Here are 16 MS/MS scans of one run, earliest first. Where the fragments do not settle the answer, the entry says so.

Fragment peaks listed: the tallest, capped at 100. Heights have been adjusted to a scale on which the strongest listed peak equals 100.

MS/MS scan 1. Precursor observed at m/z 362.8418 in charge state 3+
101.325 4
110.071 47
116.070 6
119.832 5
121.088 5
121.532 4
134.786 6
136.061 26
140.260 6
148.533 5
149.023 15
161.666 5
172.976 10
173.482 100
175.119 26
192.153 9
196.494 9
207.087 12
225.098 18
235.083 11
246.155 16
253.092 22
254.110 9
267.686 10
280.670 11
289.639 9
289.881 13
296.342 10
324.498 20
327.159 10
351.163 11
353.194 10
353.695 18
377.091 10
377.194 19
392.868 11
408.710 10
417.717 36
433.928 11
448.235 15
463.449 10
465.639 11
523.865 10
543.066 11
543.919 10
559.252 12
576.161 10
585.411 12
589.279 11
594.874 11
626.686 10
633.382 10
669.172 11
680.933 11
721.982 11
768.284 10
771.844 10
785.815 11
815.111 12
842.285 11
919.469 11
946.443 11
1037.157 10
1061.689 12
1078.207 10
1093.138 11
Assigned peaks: 175.119: y1, 246.155: y2, 377.194: y3, 448.235: y4, 353.194: y6^2, 417.717: y7^2, 324.498: y8^3, 253.092: b2, 408.710: y7-H2O^2, 235.083: b2-H2O, 225.098: a2, 110.071: immonium H
Interpretation: DHETRAMAR [0.95]
Elemental formula: C42H71N17O15S
Precursor mass error: -0.1 ppm

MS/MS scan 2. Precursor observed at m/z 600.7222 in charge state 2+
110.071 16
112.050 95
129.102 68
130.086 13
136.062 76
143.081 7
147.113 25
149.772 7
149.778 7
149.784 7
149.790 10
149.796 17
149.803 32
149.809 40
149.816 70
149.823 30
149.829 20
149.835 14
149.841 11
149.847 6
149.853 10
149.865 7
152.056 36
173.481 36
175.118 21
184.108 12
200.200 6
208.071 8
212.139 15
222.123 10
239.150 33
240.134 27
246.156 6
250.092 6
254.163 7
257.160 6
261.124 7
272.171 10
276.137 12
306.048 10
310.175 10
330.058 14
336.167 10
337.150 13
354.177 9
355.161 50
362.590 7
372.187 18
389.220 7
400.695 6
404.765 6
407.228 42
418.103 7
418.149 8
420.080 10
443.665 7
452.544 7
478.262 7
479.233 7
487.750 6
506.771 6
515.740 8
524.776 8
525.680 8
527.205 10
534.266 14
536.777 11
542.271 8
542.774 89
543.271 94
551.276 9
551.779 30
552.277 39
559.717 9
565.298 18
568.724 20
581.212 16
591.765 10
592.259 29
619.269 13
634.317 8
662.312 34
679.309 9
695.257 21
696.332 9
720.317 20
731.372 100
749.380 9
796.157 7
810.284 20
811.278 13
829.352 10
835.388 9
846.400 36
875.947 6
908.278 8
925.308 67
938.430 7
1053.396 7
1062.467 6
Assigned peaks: 175.118: y1, 418.149: y2, 581.212: y3, 695.257: y4, 810.284: y5, 925.308: y6, 1053.396: y7, 527.205: y7^2, 276.137: b2, 908.278: y6-NH3, 212.139: b2-CH4SO, 568.724: precursor-CH4SO^2
Interpretation: M(+15.99)KDDNYY(+79.97)R [0.80]; else M(+15.99)KDDNY(+79.97)YR [0.05]
These differ only in where the modification sits.

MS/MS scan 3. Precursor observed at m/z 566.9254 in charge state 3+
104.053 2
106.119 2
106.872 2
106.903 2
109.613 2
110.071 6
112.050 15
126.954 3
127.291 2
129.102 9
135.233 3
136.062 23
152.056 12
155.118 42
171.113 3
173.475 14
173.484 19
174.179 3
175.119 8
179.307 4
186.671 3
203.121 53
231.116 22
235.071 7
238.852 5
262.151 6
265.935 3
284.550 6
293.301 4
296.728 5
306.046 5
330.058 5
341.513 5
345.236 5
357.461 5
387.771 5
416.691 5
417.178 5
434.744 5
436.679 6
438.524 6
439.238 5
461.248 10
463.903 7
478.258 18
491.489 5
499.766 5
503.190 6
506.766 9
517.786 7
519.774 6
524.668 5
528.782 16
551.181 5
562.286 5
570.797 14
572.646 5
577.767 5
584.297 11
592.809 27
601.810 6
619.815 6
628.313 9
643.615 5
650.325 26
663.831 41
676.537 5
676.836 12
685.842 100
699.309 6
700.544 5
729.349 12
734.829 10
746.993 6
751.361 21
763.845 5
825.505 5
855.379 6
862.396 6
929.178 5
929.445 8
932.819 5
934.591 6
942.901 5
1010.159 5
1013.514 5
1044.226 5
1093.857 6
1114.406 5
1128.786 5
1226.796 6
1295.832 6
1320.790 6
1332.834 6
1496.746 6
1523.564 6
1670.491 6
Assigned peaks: 175.119: y1, 262.151: y2, 577.767: y10^2, 699.309: y12^2, 734.829: y13^2, 231.116: b2, 417.178: b4, 478.258: y9-H3PO4^2, 528.782: y10-H3PO4^2, 592.809: y11-H3PO4^2, 650.325: y12-H3PO4^2, 685.842: y13-H3PO4^2, 751.361: y14-H3PO4^2, 203.121: a2, 104.053: immonium M
Interpretation: VMADQTGQTARPT(+79.97)SR [0.70]; else VMADQTGQT(+79.97)ARPTSR [0.20]; else VMADQTGQTARPTS(+79.97)R [0.05]
These differ only in where the modification sits.

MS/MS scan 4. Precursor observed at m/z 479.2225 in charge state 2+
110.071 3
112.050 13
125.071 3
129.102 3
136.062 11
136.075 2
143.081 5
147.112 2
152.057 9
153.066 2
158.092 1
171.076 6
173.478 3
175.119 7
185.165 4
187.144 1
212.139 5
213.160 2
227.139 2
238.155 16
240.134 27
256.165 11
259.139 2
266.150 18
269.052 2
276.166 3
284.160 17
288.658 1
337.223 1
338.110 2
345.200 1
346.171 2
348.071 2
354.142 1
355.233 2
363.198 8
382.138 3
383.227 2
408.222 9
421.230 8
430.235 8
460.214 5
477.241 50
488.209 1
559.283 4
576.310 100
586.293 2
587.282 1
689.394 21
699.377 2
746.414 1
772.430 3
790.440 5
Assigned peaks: 175.119: y1, 276.166: y2, 363.198: y3, 477.241: y4, 576.310: y5, 288.658: y5^2, 689.394: y6, 345.200: y6^2, 790.440: y7, 269.052: b2, 382.138: b3, 158.092: y1-NH3, 259.139: y2-NH3, 346.171: y3-NH3, 460.214: y4-NH3, 559.283: y5-NH3, 772.430: y7-H2O, 171.076: b2-H3PO4, 284.160: b3-H3PO4, 383.227: b4-H3PO4, 354.142: a3, 430.235: precursor-H3PO4^2, 185.165: int(LV-CO), 213.160: int(LV)
Interpretation: S(+79.97)TLVNSTR [0.90]; else ST(+79.97)LVNSTR [0.05]
These differ only in where the modification sits.
Elemental formula: C35H65N12O17P
Precursor mass error: -2.5 ppm

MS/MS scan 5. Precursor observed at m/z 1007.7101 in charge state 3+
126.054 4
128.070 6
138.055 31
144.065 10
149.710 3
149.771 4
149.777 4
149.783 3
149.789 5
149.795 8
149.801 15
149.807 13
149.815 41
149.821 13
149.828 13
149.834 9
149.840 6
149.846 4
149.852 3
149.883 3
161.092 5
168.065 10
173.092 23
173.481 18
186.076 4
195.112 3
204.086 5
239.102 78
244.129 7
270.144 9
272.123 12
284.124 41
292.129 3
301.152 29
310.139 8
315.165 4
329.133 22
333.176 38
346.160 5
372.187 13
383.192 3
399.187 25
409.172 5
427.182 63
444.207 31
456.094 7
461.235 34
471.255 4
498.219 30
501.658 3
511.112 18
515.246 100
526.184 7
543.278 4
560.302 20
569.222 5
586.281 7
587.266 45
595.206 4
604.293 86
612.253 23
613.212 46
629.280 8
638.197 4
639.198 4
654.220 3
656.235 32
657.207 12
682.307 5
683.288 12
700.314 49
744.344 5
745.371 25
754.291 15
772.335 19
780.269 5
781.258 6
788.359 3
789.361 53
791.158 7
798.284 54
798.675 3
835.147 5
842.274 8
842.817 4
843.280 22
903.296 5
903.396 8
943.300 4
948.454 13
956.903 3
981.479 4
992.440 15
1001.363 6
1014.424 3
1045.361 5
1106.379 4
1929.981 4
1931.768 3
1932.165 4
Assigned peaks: no assignments
Interpretation: no peptide assigned

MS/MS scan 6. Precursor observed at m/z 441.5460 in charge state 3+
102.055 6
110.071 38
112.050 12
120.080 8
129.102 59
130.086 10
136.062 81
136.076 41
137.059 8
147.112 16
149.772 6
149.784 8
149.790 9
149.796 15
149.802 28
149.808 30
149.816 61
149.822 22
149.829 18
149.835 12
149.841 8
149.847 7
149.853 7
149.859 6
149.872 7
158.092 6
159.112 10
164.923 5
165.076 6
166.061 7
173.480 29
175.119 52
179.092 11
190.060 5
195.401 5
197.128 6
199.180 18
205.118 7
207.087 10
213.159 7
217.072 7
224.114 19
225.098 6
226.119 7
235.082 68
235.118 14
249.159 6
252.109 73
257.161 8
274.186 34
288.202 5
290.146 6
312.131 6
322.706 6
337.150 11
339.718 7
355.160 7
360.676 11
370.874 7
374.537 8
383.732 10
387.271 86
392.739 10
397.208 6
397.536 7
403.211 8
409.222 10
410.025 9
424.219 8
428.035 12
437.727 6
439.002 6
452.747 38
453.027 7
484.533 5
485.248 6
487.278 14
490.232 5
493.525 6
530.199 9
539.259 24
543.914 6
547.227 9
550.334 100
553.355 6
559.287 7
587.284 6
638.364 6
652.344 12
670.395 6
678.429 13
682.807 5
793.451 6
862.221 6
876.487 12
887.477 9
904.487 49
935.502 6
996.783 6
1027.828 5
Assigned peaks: 175.119: y1, 274.186: y2, 387.271: y3, 550.334: y4, 678.429: y5, 339.718: y5^2, 793.451: y6, 252.109: b2, 158.092: y1-NH3, 257.161: y2-NH3, 876.487: y7-H3PO4, 487.278: y8-H3PO4^2, 235.082: b2-NH3, 547.227: b5-H3PO4, 224.114: a2, 110.071: immonium H, 136.076: immonium Y
Interpretation: NHPT(+79.97)DKYIVR [0.99]
Elemental formula: C55H88N17O19P
Precursor mass error: -1.4 ppm

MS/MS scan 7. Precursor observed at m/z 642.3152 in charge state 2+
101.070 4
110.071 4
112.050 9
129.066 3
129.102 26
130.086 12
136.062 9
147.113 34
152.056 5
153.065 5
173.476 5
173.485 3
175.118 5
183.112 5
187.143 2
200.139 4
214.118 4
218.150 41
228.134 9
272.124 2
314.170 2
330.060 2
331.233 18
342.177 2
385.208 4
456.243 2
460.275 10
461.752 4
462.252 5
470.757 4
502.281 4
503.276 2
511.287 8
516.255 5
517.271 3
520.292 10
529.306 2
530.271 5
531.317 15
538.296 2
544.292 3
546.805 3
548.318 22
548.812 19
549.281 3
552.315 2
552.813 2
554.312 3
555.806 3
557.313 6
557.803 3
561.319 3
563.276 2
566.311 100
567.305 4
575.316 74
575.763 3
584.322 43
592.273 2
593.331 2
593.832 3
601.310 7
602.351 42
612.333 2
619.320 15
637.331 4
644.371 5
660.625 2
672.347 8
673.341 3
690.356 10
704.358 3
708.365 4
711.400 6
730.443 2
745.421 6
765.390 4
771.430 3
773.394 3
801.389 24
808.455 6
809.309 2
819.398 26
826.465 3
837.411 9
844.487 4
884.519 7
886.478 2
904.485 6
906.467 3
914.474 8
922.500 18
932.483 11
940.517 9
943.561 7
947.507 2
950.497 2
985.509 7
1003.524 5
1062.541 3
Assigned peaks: no assignments
Interpretation: no reliable match

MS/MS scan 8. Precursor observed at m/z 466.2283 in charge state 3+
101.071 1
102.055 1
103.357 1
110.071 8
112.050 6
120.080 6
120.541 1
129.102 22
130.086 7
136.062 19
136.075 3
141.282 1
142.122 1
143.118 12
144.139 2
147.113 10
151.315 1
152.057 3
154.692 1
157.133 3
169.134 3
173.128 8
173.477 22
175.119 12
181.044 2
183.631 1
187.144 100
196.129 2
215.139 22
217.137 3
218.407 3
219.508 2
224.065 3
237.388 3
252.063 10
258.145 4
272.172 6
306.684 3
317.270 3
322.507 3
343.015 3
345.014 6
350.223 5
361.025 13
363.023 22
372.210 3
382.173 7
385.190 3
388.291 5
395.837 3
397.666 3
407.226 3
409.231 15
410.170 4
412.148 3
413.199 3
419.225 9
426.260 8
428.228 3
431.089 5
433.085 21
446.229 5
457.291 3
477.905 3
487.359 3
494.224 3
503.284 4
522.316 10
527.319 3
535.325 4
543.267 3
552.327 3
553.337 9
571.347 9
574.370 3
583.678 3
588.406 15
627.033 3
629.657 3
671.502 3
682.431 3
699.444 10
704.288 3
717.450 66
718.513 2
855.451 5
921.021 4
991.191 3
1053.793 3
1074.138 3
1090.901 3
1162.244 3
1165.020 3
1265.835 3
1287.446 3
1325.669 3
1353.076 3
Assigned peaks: no assignments
Interpretation: no confident match

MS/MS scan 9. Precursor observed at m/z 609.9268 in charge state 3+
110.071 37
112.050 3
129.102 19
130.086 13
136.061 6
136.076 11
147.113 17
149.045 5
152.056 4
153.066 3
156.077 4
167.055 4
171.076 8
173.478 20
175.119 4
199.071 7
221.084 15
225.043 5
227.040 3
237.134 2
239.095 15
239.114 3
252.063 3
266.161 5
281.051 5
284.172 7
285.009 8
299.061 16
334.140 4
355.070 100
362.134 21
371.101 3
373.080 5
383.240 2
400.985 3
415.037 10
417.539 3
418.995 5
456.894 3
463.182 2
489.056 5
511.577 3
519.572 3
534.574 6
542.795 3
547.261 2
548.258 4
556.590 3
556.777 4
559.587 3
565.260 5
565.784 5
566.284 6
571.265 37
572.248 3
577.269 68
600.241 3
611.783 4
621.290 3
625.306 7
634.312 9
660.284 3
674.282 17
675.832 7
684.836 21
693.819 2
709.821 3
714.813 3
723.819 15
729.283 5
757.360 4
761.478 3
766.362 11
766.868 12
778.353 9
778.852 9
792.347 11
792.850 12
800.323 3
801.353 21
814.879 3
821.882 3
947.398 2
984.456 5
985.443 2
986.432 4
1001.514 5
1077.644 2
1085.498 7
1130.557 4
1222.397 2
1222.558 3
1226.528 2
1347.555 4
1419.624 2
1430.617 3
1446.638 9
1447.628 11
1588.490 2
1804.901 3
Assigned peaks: 147.113: y1, 284.172: y2, 383.240: y3, 1001.514: y8, 1130.557: y9, 565.784: y9^2, 634.312: y10^2, 684.836: y11^2, 456.894: y11^3, 766.362: y12^2, 129.102: y1-H2O, 130.086: y1-NH3, 266.161: y2-H2O, 556.777: y9-H2O^2, 625.306: y10-H2O^2, 675.832: y11-H2O^2, 757.360: y12-H2O^2, 821.882: y13-H2O^2, 199.071: b2-H3PO4, 362.134: b3-H3PO4, 463.182: b4-H3PO4, 600.241: b5-H3PO4, 729.283: b6-H3PO4, 800.323: b7-H3PO4, 1347.555: b11-H3PO4, 674.282: b11-H3PO4^2, 1446.638: b12-H3PO4, 723.819: b12-H3PO4^2, 792.347: b13-H3PO4^2, 577.269: precursor-H3PO4^3, 110.071: immonium H, 136.076: immonium Y, 566.284: y9^2 13C, 766.868: y12^2 13C, 792.850: b13-H3PO4^2 13C
Interpretation: S(+79.97)EYTHEAFRDEVHK [0.95]
Elemental formula: C76H111N22O29P
Precursor mass error: -2.1 ppm

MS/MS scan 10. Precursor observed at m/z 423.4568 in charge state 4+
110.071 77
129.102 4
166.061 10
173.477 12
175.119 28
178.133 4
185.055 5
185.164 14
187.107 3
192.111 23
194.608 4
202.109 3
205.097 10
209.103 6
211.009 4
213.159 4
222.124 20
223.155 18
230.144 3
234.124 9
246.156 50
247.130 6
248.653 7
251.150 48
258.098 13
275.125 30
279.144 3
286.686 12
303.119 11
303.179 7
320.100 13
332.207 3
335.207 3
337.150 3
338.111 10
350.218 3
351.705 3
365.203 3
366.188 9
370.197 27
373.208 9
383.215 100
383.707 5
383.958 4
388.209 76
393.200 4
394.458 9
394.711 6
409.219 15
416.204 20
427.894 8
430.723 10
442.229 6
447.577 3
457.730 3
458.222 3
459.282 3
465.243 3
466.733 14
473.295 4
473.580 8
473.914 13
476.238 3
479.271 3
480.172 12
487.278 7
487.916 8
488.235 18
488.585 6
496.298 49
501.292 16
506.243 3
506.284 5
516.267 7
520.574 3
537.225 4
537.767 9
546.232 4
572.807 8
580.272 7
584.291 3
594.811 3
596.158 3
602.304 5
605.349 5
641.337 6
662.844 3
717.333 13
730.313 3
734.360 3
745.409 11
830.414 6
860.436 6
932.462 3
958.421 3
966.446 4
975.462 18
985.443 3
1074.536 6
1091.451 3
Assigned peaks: no assignments
Interpretation: no reliable match

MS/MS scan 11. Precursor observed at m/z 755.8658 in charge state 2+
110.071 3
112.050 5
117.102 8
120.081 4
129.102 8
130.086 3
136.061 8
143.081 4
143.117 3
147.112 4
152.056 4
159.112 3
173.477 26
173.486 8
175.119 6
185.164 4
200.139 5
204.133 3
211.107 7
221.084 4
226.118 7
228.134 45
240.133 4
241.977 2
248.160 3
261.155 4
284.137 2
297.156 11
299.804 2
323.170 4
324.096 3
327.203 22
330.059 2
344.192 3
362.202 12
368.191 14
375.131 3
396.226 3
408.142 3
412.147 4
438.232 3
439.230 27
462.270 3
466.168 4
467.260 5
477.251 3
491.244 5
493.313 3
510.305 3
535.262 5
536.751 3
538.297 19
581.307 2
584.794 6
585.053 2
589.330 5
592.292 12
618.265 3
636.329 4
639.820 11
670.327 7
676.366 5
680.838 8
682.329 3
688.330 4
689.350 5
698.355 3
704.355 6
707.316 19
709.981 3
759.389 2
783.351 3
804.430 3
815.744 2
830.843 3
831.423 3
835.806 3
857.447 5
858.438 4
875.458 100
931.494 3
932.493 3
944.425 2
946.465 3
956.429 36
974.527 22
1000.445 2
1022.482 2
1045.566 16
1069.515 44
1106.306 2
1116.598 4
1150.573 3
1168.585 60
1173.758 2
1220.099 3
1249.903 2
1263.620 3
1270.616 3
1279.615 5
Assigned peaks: 175.119: y1, 636.329: y6, 875.458: y9, 438.232: y9^2, 974.527: y10, 1045.566: y11, 1116.598: y12, 143.081: b2, 466.168: b5, 689.350: y7-H2O, 857.447: y9-H2O, 858.438: y9-NH3, 297.156: b4-H3PO4, 368.191: b5-H3PO4, 439.230: b6-H3PO4, 538.297: b7-H3PO4, 618.265: b7-H2O, 240.133: int(PAA), 324.096: int(AAT(+79.97))
Interpretation: AAAT(+79.97)AAVPAAATTTSR [0.90]
Elemental formula: C59H104N19O25P
Precursor mass error: -1.2 ppm

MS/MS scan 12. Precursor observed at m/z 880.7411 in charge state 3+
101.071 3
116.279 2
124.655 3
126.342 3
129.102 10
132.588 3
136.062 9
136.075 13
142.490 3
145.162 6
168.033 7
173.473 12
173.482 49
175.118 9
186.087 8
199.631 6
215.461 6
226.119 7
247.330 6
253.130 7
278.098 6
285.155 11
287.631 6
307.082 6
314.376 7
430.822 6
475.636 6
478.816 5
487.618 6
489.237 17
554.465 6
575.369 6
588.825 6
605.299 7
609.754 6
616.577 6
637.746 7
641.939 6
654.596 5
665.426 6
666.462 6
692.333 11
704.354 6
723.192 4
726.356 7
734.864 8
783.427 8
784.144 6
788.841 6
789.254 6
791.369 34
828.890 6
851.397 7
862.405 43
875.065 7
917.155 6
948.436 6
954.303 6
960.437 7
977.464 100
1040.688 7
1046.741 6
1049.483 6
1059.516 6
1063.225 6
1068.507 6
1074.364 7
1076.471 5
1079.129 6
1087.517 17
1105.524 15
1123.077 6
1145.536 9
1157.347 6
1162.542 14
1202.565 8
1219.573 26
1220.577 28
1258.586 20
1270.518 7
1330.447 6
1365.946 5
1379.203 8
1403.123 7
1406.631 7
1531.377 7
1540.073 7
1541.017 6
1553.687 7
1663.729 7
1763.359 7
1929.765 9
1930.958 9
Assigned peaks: 175.118: y1, 605.299: y5, 692.333: y6, 977.464: y9, 489.237: y9^2, 1105.524: y11, 1162.542: y12, 1219.573: y13, 1553.687: y17, 791.369: b7, 862.405: b8, 1087.517: b10, 1258.586: b13, 1663.729: b18, 960.437: y9-NH3, 1059.516: a10, 875.065: precursor-NH3^3, 186.087: int(QG), 226.119: int(PQ), 101.071: immonium Q, 136.075: immonium Y, 1220.577: y13 13C
Interpretation: FLDRGSDAPQGGGYGGGAPSTSTNTNR [0.90]
Elemental formula: C108H166N36O42
Precursor mass error: +2.1 ppm

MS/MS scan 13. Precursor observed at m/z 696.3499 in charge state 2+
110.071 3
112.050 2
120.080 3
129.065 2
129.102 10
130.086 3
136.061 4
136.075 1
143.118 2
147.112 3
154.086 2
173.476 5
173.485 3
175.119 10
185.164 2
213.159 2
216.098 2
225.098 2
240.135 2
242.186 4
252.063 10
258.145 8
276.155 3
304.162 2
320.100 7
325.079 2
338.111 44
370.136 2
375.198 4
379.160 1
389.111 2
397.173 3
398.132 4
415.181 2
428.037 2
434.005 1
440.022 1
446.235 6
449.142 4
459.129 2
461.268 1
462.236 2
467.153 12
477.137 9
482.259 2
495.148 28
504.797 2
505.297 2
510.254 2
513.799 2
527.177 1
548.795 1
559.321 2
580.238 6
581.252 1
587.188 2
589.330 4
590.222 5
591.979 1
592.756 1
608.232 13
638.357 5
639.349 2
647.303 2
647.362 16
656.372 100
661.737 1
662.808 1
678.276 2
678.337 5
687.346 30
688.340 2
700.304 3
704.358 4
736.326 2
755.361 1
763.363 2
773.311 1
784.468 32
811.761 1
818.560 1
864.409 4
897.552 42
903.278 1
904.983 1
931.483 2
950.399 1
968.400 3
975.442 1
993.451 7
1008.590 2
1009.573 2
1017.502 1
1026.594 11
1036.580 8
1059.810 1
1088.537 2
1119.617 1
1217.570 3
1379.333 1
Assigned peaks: no assignments
Interpretation: not identified

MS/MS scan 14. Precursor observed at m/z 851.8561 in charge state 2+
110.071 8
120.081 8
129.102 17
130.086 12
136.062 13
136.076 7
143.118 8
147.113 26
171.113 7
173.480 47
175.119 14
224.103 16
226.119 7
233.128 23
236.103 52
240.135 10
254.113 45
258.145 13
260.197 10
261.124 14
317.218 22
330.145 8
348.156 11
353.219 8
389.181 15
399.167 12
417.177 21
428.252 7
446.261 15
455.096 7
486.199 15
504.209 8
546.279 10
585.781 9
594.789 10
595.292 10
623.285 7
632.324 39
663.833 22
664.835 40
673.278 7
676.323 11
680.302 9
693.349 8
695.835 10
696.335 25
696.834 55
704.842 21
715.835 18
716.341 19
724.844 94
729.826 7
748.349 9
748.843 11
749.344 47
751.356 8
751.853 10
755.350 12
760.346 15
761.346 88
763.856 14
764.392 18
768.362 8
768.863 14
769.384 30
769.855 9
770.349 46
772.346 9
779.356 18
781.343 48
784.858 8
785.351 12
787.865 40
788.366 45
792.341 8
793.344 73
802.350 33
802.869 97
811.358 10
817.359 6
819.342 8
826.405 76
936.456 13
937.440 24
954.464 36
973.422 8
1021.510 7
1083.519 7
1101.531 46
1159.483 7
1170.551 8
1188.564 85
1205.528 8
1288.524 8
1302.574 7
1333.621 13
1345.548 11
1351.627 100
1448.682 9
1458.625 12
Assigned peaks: 147.113: y1, 260.197: y2, 317.218: y3, 446.261: y4, 632.324: y6, 769.384: y7, 826.405: y8, 954.464: y9, 1101.531: y10, 1188.564: y11, 594.789: y11^2, 1351.627: y12, 676.323: y12^2, 1448.682: y13, 724.844: y13^2, 129.102: y1-H2O, 130.086: y1-NH3, 428.252: y4-H2O, 936.456: y9-H2O, 937.440: y9-NH3, 1083.519: y10-H2O, 1170.551: y11-H2O, 585.781: y11-H2O^2, 1333.621: y12-H2O, 715.835: y13-H2O^2, 254.113: b3-H3PO4, 417.177: b4-H3PO4, 504.209: b5-H3PO4, 973.422: b9-H3PO4, 1159.483: b11-H3PO4, 1288.524: b12-H3PO4, 1345.548: b13-H3PO4, 673.278: b13-H3PO4^2, 1458.625: b14-H3PO4, 802.869: precursor-H3PO4^2, 143.118: int(GL-CO), 171.113: int(GL), 233.128: int(PY-CO), 261.124: int(PY), 330.145: int(PYS-H2O), 348.156: int(PYS), 623.285: int(PYSFQ), 680.302: int(PYSFQG), 110.071: immonium H, 120.081: immonium F, 136.076: immonium Y, 595.292: y11^2 13C, 716.341: y13-H2O^2 13C
Interpretation: SS(+79.97)PYSFQGHGEEGLK [0.80]; else S(+79.97)SPYSFQGHGEEGLK [0.15]
These differ only in where the modification sits.

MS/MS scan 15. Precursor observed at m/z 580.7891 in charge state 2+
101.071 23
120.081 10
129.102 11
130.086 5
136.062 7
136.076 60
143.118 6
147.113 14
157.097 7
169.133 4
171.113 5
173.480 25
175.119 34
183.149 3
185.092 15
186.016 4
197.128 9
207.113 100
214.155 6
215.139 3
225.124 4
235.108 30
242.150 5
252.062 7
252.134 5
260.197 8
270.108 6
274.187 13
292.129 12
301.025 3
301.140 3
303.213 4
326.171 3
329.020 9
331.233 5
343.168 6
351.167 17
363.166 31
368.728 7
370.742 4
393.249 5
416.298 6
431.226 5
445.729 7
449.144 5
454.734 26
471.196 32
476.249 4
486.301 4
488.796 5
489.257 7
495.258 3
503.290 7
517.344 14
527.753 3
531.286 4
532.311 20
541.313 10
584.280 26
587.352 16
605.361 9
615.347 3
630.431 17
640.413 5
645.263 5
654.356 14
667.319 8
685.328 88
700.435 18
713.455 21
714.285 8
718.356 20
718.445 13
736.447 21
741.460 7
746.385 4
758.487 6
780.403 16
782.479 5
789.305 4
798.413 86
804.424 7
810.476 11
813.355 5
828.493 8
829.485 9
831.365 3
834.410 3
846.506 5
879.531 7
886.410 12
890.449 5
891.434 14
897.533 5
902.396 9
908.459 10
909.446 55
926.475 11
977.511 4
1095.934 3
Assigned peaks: 147.113: y1, 260.197: y2, 416.298: y3, 517.344: y4, 926.475: y7, 235.108: b2, 129.102: y1-H2O, 130.086: y1-NH3, 741.460: y6-H2O, 828.493: y7-H3PO4, 908.459: y7-H2O, 909.446: y7-NH3, 454.734: y7-H2O^2, 207.113: a2, 136.076: immonium Y
Interpretation: YAS(+79.97)IETRIK [0.50]; else YASIET(+79.97)RIK [0.10]
These differ only in where the modification sits.

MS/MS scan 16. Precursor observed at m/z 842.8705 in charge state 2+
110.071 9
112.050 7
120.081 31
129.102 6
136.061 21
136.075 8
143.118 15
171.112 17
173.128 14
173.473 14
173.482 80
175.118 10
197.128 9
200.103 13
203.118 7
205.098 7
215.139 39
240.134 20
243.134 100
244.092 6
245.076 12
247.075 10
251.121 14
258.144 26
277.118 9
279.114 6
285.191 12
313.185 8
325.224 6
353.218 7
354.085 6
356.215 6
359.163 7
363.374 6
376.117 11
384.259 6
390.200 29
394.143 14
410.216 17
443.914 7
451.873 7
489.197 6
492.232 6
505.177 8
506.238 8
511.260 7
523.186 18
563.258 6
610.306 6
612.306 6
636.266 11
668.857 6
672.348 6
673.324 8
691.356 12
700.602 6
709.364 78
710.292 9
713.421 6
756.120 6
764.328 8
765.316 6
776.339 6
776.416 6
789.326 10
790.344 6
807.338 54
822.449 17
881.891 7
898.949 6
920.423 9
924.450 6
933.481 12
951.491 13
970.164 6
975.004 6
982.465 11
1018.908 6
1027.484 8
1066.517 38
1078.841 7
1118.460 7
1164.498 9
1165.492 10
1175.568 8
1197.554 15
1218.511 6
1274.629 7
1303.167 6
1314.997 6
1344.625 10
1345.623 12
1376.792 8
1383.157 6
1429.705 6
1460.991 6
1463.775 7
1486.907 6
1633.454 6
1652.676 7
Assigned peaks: 710.292: y6, 807.338: y7, 920.423: y8, 1164.498: y10, 243.134: b2, 390.200: b3, 636.266: b5, 765.316: b6, 129.102: y1-H2O, 410.216: y4-H3PO4, 511.260: y5-H3PO4, 612.306: y6-H3PO4, 709.364: y7-H3PO4, 789.326: y7-H2O, 822.449: y8-H3PO4, 951.491: y9-H3PO4, 1066.517: y10-H3PO4, 1197.554: y11-H3PO4, 1344.625: y12-H3PO4, 215.139: a2, 245.076: int(DE), 247.075: int(MD), 251.121: int(FM-CO), 277.118: int(EF), 279.114: int(FM), 376.117: int(MDE), 394.143: int(FMD), 523.186: int(EFMD), 110.071: immonium H, 120.081: immonium F, 1165.492: y10 13C, 1345.623: y12-H3PO4 13C
Interpretation: LEFMDELPTTHS(+79.97)GK [0.90]; else LEFMDELPTT(+79.97)HSGK [0.05]
These differ only in where the modification sits.
Elemental formula: C70H110N17O27PS
Precursor mass error: +2.9 ppm

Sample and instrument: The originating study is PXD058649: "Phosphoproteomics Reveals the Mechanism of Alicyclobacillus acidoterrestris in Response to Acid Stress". This one is from Alicyclobacillus acidoterrestris. The study asks how the juice-spoilage bacterium Alicyclobacillus acidoterrestris responds to acid stress at the level of protein phosphorylation. Log-phase cells were moved into medium at pH 2.0, 2.5, 3.0 or 4.0 (control) for 20 or 60 minutes and analysed by quantitative phosphoproteomics. Cells ground in liquid nitrogen, lysed in urea buffer, TCA precipitated, trypsin digested, reduced and alkylated; phosphopeptides enriched; LC-MS/MS on Q Exactive HF. Recorded for this sample: material: cells; medium: AAM medium. The sample was digested using trypsin. The instrument was Q Exactive HF, and the fragmentation method was HCD.